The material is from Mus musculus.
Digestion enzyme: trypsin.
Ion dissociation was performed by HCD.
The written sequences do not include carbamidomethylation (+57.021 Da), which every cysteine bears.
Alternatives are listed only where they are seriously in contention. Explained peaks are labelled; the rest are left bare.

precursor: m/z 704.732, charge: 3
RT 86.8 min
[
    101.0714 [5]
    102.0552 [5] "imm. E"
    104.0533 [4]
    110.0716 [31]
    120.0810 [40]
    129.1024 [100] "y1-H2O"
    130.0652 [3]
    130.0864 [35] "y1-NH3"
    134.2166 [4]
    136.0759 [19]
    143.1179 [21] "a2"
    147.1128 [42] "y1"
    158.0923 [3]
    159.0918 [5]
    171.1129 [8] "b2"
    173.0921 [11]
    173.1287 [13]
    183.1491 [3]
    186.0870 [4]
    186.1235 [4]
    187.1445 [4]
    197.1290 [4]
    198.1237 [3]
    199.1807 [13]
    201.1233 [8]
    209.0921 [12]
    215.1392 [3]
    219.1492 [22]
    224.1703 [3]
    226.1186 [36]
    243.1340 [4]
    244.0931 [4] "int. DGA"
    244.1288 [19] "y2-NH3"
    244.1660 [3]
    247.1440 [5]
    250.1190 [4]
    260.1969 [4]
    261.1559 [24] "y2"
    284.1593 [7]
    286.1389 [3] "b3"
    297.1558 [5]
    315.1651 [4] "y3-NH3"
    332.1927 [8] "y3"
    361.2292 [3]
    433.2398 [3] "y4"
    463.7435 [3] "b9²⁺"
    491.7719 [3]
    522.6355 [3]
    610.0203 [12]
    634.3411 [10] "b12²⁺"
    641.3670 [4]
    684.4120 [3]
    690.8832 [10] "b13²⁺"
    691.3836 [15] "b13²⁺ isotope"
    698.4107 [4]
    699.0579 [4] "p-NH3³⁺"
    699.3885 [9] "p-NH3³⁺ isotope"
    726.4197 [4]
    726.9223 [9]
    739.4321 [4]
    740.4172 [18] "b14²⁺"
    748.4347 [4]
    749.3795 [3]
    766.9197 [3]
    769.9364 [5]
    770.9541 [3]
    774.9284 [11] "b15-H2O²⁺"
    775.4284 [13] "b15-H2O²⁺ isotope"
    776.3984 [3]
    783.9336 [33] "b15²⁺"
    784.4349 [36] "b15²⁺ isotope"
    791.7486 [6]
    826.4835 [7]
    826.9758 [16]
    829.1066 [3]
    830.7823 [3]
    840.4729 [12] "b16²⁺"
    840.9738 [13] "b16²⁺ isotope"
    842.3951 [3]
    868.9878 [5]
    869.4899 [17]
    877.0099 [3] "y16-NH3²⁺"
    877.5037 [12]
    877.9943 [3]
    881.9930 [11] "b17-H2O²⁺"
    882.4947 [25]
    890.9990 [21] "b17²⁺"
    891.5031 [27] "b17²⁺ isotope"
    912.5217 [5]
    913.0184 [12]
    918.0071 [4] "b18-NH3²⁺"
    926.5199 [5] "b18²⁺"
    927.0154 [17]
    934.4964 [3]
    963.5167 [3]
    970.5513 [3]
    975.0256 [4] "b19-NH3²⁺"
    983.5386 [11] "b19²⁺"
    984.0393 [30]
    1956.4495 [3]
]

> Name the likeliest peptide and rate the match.
GLDGARAERVLELVSITANK, confident, 99%